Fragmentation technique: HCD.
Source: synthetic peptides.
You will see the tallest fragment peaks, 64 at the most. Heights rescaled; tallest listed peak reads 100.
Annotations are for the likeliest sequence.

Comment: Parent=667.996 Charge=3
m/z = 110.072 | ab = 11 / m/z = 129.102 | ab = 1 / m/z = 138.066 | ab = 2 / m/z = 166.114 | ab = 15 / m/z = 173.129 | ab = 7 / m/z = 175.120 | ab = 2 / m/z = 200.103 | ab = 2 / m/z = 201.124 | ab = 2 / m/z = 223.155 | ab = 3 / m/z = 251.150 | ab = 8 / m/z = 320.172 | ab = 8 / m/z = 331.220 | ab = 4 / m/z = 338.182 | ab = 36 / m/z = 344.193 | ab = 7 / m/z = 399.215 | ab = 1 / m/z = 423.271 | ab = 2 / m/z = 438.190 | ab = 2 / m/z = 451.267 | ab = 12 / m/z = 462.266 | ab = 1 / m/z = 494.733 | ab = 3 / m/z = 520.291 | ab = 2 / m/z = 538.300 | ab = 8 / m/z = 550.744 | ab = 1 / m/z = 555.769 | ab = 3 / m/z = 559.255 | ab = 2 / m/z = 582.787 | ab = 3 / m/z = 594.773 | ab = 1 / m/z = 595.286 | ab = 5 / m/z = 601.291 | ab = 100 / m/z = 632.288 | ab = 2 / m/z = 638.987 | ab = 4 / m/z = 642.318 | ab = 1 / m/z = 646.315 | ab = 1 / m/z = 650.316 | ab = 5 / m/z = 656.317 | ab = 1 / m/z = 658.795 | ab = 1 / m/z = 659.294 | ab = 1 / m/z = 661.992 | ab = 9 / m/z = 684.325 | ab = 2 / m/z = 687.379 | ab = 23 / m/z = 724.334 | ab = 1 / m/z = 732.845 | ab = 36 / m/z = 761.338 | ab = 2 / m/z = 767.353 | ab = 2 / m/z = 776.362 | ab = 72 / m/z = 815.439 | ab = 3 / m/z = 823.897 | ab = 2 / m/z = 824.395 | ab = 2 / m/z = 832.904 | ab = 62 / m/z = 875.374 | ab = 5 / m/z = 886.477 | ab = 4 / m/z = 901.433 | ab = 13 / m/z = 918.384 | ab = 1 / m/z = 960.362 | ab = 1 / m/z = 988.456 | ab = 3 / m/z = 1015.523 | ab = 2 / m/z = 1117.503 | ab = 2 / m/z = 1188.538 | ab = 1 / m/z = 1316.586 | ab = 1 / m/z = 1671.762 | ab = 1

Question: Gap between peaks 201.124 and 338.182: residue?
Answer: The two peaks differ by 137.058; this matches histidine (H), residue mass 137.059.

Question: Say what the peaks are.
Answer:
y1+	175.120
y2+	331.220
y2++	166.114
y6+	824.395
y9++	555.769
y11++	684.325
y12++	732.845
y13++	776.362
y14++	832.904
y15++	901.433
y15+++	601.291
y16+++	638.987
b2+	201.124
b3+	338.182
b4+	451.267
b5+	538.300
b15+	1671.762
y12-NH3++	724.334
y13-H2O++	767.353
y14-H2O++	823.897
b3-H2O+	320.172
b5-H2O+	520.291
a2+	173.129
a4+	423.271
parent-H2O+++	661.992
int LH-CO	223.155
int LH	251.150
immonium H	110.072

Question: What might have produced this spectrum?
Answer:
  SLHLSPQEQSASYQDRR (99%)